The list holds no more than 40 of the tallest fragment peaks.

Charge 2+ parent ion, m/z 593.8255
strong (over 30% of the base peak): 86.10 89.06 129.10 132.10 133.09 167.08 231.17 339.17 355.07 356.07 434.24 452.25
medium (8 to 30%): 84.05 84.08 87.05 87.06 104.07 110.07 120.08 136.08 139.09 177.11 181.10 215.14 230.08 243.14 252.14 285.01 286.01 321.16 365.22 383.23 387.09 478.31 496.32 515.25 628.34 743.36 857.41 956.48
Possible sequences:
1) IEASNIDNVVL (high, 99%)
Modified residues: none; Elemental formula: C51H87N13O19; Error: +10.4 ppm; Matched intensity: 28%; Backbone bonds with an ion: 7 of 10; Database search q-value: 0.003; Taxon: Homo sapiens
Peak labels:
| m/z | ion |
|---|---|
| 132.10 | y(1) |
| 231.17 | y(2) |
| 243.14 | b(2) |
| 515.25 | b(5) |
| 628.34 | b(6) |
| 743.36 | b(7) |
| 857.41 | b(8) |
| 956.48 | b(9) |
| 215.14 | a(2) |
| 84.05 | imm(E-H2O) |
| 86.10 | imm(L/I) |
| 87.06 | imm(N) |

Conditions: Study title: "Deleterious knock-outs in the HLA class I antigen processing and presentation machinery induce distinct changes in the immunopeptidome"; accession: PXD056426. Taxonomy: Homo sapiens. The sample: strain: HAP1; material: cultured cells; extract: HLA class I immunopeptides (W6/32 immunoprecipitation). No enzymatic digestion preceded the measurement of these peptides. Acquisition: HCD on Q Exactive HF.